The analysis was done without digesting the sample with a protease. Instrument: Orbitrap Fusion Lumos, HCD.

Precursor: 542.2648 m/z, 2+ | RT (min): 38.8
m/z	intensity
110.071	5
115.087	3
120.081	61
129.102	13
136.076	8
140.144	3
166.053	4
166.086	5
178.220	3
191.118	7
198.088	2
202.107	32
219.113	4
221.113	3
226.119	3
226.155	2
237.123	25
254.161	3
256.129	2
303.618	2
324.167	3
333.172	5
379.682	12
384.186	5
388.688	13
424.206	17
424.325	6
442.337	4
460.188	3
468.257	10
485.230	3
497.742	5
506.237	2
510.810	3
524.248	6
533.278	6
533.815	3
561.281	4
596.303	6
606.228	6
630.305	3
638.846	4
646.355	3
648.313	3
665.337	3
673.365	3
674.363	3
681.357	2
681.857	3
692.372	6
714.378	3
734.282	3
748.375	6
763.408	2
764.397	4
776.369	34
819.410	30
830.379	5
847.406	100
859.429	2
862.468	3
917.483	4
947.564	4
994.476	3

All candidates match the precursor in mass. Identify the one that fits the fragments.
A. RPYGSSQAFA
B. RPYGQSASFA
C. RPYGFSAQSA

RPYGSSQAFA, option A.

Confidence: 99%
Marked peaks:
F immonium	120.081
Y immonium	136.076
y(2)-H2O	219.113
y(2)	237.123
b(2)	254.161
b(7)-H2O++	379.682
b(7)++	388.688
b(8)++	424.206
b(9)++	497.742
b(5)	561.281
b(6)-H2O	630.305
b(6)	648.313
a(7)	748.375
b(7)	776.369
a(8)	819.410
b(8)	847.406
b(9)	994.476